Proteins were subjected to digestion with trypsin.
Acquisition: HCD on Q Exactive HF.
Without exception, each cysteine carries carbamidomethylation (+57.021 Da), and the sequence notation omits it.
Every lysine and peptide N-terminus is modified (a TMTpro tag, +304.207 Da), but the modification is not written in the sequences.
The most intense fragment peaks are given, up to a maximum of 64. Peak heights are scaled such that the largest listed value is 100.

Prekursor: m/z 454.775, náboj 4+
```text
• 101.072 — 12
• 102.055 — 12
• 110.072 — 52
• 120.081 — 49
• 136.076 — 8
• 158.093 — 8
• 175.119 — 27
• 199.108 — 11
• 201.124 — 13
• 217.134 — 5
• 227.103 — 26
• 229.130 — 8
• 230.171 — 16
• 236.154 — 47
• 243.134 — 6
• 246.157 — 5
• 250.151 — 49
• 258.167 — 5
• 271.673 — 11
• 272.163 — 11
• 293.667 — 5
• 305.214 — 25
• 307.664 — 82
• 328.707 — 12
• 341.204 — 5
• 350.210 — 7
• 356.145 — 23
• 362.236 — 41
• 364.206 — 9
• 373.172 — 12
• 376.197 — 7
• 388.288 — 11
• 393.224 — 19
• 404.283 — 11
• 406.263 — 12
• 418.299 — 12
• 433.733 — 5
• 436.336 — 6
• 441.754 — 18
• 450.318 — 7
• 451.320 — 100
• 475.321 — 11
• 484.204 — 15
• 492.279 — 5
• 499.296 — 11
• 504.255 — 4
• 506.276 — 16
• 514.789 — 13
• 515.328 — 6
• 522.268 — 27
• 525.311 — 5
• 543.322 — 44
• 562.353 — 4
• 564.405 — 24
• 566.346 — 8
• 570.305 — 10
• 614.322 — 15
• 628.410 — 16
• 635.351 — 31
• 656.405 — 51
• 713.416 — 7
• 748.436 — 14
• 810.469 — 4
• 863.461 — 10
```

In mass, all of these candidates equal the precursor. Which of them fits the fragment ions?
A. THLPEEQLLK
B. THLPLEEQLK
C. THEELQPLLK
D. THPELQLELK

THLPEEQLLK, choice A. Matched b and y ions: 10 for A, 7 for B, 6 for C and 6 for D.

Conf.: 0.99
Ion assignments: 101.072 -> Q immonium | 102.055 -> E immonium | 110.072 -> H immonium | 272.163 -> b2++ | 305.214 -> whole tag | 328.707 -> b3++ | 356.145 -> int(PEE) | 406.263 -> b1 | 441.754 -> b5++ | 451.320 -> y1 | 484.204 -> int(PEEQ) | 506.276 -> b6++ | 515.328 -> a2 | 525.311 -> b2-H2O | 543.322 -> b2 | 564.405 -> y2 | 570.305 -> b7++ | 628.410 -> a3 | 656.405 -> b3
Looks chimeric with: GHDLLEFAR [z=3] - 175.119 -> y1 | 246.157 -> y2 | 393.224 -> y3 | 499.296 -> b2 | 522.268 -> y4 | 614.322 -> b3 | 635.351 -> y5 | 748.436 -> y6 | 863.461 -> y7